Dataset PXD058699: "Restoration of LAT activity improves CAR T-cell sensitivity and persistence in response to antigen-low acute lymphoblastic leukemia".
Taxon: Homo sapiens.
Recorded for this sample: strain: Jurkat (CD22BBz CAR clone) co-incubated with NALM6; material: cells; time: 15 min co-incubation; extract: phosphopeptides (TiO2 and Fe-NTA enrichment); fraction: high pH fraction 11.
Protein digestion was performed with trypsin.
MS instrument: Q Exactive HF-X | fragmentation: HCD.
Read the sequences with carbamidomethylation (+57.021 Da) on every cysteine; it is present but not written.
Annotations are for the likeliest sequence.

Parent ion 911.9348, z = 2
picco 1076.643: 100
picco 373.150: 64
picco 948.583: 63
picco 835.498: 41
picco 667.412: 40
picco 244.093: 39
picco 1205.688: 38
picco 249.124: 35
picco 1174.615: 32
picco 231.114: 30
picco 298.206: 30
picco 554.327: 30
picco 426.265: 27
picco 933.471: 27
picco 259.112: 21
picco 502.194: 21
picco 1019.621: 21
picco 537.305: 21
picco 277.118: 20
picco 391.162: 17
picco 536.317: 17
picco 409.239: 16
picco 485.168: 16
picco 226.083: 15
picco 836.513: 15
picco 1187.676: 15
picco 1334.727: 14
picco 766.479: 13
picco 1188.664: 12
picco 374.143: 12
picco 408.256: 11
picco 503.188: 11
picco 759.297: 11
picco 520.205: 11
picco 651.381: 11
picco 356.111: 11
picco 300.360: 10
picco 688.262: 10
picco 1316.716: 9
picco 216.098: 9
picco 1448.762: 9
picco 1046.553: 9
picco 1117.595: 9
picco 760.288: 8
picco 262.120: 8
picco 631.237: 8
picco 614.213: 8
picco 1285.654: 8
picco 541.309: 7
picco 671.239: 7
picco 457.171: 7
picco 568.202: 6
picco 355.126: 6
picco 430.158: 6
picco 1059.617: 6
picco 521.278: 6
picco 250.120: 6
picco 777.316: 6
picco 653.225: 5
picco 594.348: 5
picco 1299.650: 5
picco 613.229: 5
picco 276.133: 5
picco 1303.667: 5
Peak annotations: y2 (298.206), y3 (426.265), y4 (554.327), y5 (667.412), y6 (766.479), y7 (933.471), y8 (1046.553), y9 (1117.595), y10 (1174.615), y11 (1303.667), b2 (277.118), b3 (391.162), b4 (520.205), b7 (777.316), y3-H2O (408.256), y3-NH3 (409.239), y4-H2O (536.317), y4-NH3 (537.305), y7-H3PO4 (835.498), y8-H3PO4 (948.583), y9-H3PO4 (1019.621), y10-H3PO4 (1076.643), y11-H3PO4 (1205.688), y11-H2O (1285.654), y12-H3PO4 (1334.727), y13-H3PO4 (1448.762), b2-H2O (259.112), b3-H2O (373.150), b4-H2O (502.194), b5-H2O (631.237), b6-H2O (688.262), b7-H2O (759.297), b7-NH3 (760.288), a2 (249.124), int NE-CO (216.098), int NE-H2O (226.083), int NE (244.093), int FN (262.120), int QF (276.133), int NEEG (430.158)
Match: EFNEEGALS[+79.9663]VLQQFK[+4.0251]
Est. probability: 99%
Modifications: phosphorylation on S9 and a SILAC label on K15
Bonds covered: 12 of 14
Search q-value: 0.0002